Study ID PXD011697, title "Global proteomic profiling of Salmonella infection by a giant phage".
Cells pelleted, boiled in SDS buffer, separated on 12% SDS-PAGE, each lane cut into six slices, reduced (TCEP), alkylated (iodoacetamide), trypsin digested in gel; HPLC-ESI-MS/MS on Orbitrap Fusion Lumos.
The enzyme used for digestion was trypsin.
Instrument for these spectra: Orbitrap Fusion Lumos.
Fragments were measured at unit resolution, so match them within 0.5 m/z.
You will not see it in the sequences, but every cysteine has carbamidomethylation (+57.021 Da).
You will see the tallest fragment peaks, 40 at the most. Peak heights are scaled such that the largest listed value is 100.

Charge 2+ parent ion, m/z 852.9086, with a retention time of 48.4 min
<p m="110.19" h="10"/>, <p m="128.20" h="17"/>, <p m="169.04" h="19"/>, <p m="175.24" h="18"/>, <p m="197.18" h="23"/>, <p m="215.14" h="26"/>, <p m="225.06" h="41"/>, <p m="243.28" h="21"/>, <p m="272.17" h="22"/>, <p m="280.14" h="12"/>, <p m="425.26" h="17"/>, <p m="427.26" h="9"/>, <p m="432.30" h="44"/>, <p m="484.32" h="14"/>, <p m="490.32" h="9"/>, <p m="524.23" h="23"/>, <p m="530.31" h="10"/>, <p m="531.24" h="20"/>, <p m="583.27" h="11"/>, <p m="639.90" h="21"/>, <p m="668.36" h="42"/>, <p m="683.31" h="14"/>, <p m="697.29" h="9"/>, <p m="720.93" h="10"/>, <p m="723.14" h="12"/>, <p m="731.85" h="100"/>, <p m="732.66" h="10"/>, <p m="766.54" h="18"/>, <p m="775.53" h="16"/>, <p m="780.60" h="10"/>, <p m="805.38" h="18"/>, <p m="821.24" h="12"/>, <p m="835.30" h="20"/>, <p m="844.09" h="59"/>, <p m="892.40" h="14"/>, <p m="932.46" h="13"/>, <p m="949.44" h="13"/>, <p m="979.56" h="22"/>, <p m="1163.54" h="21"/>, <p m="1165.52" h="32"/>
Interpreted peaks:
175.24	y1+ +R
272.17	y2+ +P
432.30	y3+ +C
531.24	y4+ +V
668.36	y5+ +H
805.38	y6+ +H
892.40	y7+ +S
979.56	y8+ +S
490.32	y8++
1165.52	y10+ +GE
583.27	y10++
639.90	y11++ +L
683.31	y12++ +S
731.85	y13++ +P
775.53	y14++ +S
243.28	b2+ +[+42.0106]-LS
427.26	b4+ +PS
225.06	b2-H2O+
128.20	a1+
215.14	a2+
844.09	precursor-H2O++
110.19	imm H
Leading candidate: [+42.0106]-LSPSLGESSHHVCPR
Estimated confidence: 0.90
Chemical formula: C71H113N23O24S; Monoisotopic mass: 1703.8050 Da; Intensity explained: 69%; Backbone bonds with an ion: 13 of 14; Neutral mass: 1703.803 Da